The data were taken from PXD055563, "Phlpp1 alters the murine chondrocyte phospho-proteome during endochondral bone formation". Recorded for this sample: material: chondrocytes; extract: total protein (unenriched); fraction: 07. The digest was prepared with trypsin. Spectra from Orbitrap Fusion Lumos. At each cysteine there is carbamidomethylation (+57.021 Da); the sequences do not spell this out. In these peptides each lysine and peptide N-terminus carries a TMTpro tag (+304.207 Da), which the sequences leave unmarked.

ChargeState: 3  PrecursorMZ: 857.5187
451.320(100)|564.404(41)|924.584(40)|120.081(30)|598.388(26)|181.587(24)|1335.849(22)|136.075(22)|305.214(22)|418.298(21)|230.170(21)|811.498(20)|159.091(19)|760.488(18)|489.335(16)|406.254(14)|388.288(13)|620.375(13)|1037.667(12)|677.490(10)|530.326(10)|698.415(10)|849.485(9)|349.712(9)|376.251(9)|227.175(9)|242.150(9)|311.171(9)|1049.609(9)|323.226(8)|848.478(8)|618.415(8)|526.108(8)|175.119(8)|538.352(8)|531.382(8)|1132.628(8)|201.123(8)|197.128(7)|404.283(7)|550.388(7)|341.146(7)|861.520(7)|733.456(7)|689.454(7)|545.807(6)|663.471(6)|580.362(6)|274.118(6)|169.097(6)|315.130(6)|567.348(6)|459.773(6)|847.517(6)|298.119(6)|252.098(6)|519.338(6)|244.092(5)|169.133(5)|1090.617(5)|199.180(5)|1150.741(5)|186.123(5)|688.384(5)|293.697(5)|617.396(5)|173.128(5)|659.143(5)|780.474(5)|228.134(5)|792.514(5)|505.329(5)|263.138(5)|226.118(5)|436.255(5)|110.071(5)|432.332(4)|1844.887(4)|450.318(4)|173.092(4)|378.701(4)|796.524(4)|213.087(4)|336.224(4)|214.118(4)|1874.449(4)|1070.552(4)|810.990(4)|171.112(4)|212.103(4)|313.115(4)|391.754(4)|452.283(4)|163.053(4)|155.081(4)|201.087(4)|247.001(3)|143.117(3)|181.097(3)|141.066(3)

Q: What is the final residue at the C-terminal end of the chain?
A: K, that is, lysine.

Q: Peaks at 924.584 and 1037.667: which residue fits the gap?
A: Gap 113.083: leucine or isoleucine (L/I), residue mass 113.084.

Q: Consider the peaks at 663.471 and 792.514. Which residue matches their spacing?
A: Spacing 129.043 -> glutamate (E), residue mass 129.043.

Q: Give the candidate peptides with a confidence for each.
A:
  PQPAILLLTAAQDAAEVLK: firm, 99%

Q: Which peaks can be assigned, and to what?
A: 305.214 whole tag; 315.130 int AQD; 451.320 y1; 530.326 b2; 564.404 y2; 663.471 y3; 698.415 b4; 792.514 y4; 811.498 b5; 924.584 b6; 1037.667 b7; 1049.609 y7; 1150.741 b8